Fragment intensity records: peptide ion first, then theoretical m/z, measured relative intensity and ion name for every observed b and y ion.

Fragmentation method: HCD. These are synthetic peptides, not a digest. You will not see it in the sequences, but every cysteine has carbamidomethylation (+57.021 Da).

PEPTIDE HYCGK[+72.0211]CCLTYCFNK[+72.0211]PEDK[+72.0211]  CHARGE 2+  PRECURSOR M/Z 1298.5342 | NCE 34
560.256,100 <y4>
334.161,40 <y2>
760.372,10 <y5>
219.134,9 <y1>
301.130,5 <b2>
463.203,3 <y3>
110.071,3 <Imm-H>
518.182,2 <b4>

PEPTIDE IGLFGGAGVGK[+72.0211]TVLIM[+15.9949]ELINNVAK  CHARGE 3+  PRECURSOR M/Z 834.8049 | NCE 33
147.113,100 <y1>
284.197,94 <b3>
171.113,78 <b2>
658.388,62 <y6>
545.304,51 <y5>
545.308,51 <b6>
218.150,41 <y2>

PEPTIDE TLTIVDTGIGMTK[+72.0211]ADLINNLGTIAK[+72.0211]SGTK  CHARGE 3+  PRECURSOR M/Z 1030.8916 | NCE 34
934.520,100 <y9>
663.367,59 <y6>
392.214,53 <y4>
215.139,44 <b2>
1275.690,41 <y12>
592.330,31 <y5>
316.187,28 <b3>
1047.604,26 <y10>
1161.647,17 <y11>
776.451,16 <y7>
305.182,14 <y3>
1388.774,13 <y13>
877.499,11 <y8>
801.435,11 <b8>
429.271,8 <b4>
1616.885,8 <y15>
248.160,8 <y2>
528.339,8 <b5>
147.113,7 <y1>
1687.922,6 <y16>
914.519,6 <b9>

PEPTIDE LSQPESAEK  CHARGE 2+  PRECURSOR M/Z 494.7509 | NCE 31
660.320,100 <y6>
875.411,20 <y8>
434.225,19 <y4>
147.113,12 <y1>
201.123,10 <b2>
788.378,7 <y7>
563.267,7 <y5>
347.193,6 <y3>
276.155,6 <y2>
642.309,4 <b6>
330.664,4 <y6++>
329.182,3 <b3>
555.277,1 <b5>
394.693,1 <y7++>
426.235,1 <b4>
438.209,1 <y8++>
842.389,1 <b8>

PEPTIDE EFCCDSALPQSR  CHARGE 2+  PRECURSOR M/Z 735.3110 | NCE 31
487.262,100 <y4>
873.442,25 <y8>
1033.473,25 <y9>
600.346,24 <y5>
758.416,17 <y7>
175.119,17 <y1>
671.383,17 <y6>
1193.504,10 <y10>
262.151,9 <y2>
437.149,7 <b3>
517.240,6 <y9++>
277.118,5 <b2>
390.210,5 <y3>
1340.572,1 <y11>
712.207,1 <b5>
983.360,1 <b8>
799.239,1 <b6>
870.276,1 <b7>

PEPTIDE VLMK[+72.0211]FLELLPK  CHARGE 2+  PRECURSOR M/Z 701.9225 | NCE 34
244.166,100 <y2>
213.160,56 <b2>
859.529,47 <y7>
1059.645,32 <y8>
147.113,30 <y1>
1190.685,22 <y9>
357.250,20 <y3>
712.460,20 <y6>
599.376,13 <y5>
470.334,11 <y4>
300.192,6 <y5++>
595.846,6 <y9++>

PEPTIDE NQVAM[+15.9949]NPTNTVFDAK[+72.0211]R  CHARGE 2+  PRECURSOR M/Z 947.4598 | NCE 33
1220.627,100 <y10>
243.109,76 <b2>
342.177,43 <b3>
175.119,39 <y1>
1334.670,34 <y11>
446.272,28 <y3>
708.367,25 <y5>
1552.742,18 <y13>
908.484,16 <y7>
1123.574,15 <y9>
807.436,15 <y6>
1481.705,14 <y12>
561.299,13 <y4>
1022.527,13 <y8>
413.214,12 <b4>
560.250,7 <b5>
375.235,6 <y2>
610.817,6 <y10++>

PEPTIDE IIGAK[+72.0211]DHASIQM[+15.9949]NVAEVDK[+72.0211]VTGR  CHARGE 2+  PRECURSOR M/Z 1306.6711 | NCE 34
632.373,100 <y5>
878.473,47 <b8>
807.436,39 <b7>
965.505,36 <b9>
1046.548,36 <y9>
333.188,32 <y3>
175.119,28 <y1>
747.400,26 <y6>
846.468,22 <y7>
232.140,21 <y2>
284.197,20 <b3>
975.511,19 <y8>
1259.659,18 <y11>
1078.589,18 <b10>
670.377,17 <b6>
432.257,16 <y4>
1206.648,13 <b11>
1145.616,10 <y10>
227.175,7 <b2>

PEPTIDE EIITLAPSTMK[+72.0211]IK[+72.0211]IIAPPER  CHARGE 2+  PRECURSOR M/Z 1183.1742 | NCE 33
498.267,100 <y4>
1724.962,71 <y14>
569.304,21 <y5>
175.119,19 <y1>
1795.999,14 <y15>
995.588,12 <y8>
682.388,12 <y6>
1108.672,9 <y9>
795.472,8 <y7>
1308.789,7 <y10>
401.214,5 <y3>
1909.083,4 <y16>
1439.829,4 <y11>
1627.909,4 <y13>
243.134,2 <b2>
1540.877,2 <y12>
304.162,2 <y2>